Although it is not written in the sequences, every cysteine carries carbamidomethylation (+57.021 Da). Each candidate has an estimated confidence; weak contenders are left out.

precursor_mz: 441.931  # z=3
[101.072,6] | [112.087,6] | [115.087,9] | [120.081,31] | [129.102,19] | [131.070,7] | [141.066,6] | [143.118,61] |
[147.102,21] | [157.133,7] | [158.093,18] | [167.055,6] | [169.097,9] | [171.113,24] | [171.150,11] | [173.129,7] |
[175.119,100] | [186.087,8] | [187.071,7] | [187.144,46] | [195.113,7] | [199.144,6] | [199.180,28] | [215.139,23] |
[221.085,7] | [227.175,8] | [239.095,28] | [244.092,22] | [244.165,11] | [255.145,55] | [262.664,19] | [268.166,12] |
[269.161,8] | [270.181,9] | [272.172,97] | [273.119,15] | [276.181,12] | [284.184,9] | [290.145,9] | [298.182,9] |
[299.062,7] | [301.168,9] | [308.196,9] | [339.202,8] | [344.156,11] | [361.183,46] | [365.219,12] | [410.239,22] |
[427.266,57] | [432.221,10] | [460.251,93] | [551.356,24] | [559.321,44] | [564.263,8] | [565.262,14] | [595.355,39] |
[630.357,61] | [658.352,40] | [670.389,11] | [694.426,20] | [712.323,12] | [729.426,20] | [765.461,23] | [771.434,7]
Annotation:
- Imm-Q, 101.07
- Imm-R-NH3, 112.09
- int(LG-CO), 143.12
- y1-NH3, 158.09
- int(PA), 169.10
- int(LG), 171.11
- int(VV-CO), 171.15
- y1, 175.12
- int(GQ), 186.09
- int(AD), 187.07
- int(VV), 199.14
- b5^2, 262.66
- int(PAV), 268.17
- int(VAV), 270.18
- y2-NH3, 273.12
- y2, 290.15
- b6^2, 298.18
- b7-NH3^2, 339.20
- y3-NH3, 344.16
- y3, 361.18
- y7^2, 365.22
- b4-NH3, 410.24
- b4, 427.27
- y4, 460.25
- y5, 559.32
- b6, 595.36
- y6, 630.36
- b7, 694.43
- y7, 729.43
- b8, 765.46
Proposed sequence: KLGQPAVAVVADR
Certainty: very high, 99%
PTMs: none
Molecular formula: C58H102N18O17
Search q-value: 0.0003
Species: Chlamydomonas reinhardtii
Neutral mass: 1322.771 Da
Order not shown by the fragments: K1-Q4

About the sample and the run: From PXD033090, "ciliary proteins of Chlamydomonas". Species: Chlamydomonas reinhardtii. Proteins were subjected to digestion with trypsin. Tandem mass spectra were obtained on Q Exactive HF by means of HCD fragmentation.